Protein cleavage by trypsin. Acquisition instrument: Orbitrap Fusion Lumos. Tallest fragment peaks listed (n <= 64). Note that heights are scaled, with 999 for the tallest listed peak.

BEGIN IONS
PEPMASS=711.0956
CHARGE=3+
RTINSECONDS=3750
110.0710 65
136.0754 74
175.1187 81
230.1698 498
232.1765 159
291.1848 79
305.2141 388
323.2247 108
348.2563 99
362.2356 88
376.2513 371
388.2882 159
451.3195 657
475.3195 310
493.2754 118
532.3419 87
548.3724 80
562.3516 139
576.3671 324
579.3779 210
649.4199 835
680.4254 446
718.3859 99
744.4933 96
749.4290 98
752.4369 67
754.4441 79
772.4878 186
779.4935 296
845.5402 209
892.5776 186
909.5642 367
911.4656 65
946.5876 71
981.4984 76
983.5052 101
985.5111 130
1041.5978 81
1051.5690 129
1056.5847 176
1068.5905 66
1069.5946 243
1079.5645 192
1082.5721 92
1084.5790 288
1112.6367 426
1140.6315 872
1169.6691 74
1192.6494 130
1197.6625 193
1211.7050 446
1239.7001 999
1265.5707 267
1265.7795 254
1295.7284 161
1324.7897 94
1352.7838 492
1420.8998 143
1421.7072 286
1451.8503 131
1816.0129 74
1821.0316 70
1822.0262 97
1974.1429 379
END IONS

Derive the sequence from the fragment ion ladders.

The 3+ precursor at m/z 711.0956 corresponds to a neutral mass of 2130.265 Da.

The y series goes from the C-terminus, and its starting value is water plus a proton (19.018):
y1 451.3195: +432.3017 = K(+304.21)
y2 579.3779: +128.0584 = Q
y3 680.4254: +101.0475 = T
y4 779.4935: +99.0681 = V
y5 892.5776: +113.0841 = L/I
Gap from the last y ion to MH+: 1238.69 = a gap that this step does not resolve

The b series is read from the N-terminus and starts from a proton (1.007):
b1 362.2356: +361.2283 = G with the terminal +304.21
b3 909.5642: +547.3286 = maybe D + K(+304.21); order not shown
b4 1069.5946: +160.0304 = C(+57.02)
b5 1140.6315: +71.0369 = A
b6 1239.7001: +99.0686 = V
b7 1352.7838: +113.0837 = L/I
b8 1451.8503: +99.0665 = V
Difference between MH+ less water and the last b ion: 661.41 = a gap that this step does not resolve

What the steps support is [TMTpro]-G(547.3286 Da)C[Carbamidomethyl]AVLVTQK[TMTpro]; they leave the rest open. Mass does not tell L from I, so L stands for either.

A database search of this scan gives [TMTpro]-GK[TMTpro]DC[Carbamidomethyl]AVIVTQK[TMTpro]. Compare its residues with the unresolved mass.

Gap 547.3286 -> K[TMTpro]D (547.329)
Whole peptide: calculated 2130.265 Da, measured 2130.265.

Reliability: near certain, 99%
Interpreted peaks:
ion	m/z
intact tag	305.2141
b1	362.2356
y1	451.3195
y2-NH3	562.3516
y2	579.3779
y3	680.4254
y4	779.4935
y5	892.5776
b3	909.5642
a4	1041.5978
b4	1069.5946
a5	1112.6367
b5	1140.6315
a6	1211.7050
b6	1239.7001
a7	1324.7897
b7	1352.7838
b8	1451.8503